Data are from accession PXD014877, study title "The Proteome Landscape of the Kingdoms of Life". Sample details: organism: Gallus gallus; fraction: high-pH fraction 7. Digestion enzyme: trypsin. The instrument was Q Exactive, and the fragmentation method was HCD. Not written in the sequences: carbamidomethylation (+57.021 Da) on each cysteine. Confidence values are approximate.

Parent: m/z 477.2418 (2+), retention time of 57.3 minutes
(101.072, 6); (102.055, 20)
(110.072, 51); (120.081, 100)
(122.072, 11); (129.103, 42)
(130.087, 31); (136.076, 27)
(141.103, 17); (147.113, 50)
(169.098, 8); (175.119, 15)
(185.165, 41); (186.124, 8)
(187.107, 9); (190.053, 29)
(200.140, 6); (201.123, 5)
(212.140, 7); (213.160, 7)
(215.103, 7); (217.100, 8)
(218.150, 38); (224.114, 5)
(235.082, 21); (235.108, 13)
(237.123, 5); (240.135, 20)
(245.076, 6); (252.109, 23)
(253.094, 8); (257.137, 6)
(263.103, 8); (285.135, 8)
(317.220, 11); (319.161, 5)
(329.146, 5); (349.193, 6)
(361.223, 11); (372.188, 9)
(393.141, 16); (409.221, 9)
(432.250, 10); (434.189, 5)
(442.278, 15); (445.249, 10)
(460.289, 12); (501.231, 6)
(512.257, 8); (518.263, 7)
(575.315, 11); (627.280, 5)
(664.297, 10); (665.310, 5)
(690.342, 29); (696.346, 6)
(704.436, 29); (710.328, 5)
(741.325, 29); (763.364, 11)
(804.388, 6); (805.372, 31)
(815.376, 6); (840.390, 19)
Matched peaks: 147.113: y1; 129.103: y1-H2O; 185.165: a2; 218.150: y2; 130.087: y1-NH3; 741.325: y6; 136.076: immonium Y; 840.390: y7; 393.141: int(NDY); 512.257: y4; 213.160: b2; 200.140: y2-H2O; 349.193: y3; 329.146: int(VND); 201.123: y2-NH3; 627.280: y5
Leading candidate: LVNDYMAK - 99%
Mass error: +0.3 ppm | Matched intensity: 33% | Cleavages seen: 7 of 7 | Order taken from the database: none
Probably co-isolated: FDDDVVSR/2 at m/z 476.72, with 175.119: y1; 263.103: b2; 361.223: y3; 460.289: y4; 575.315: y5; 690.342: y6; 805.372: y7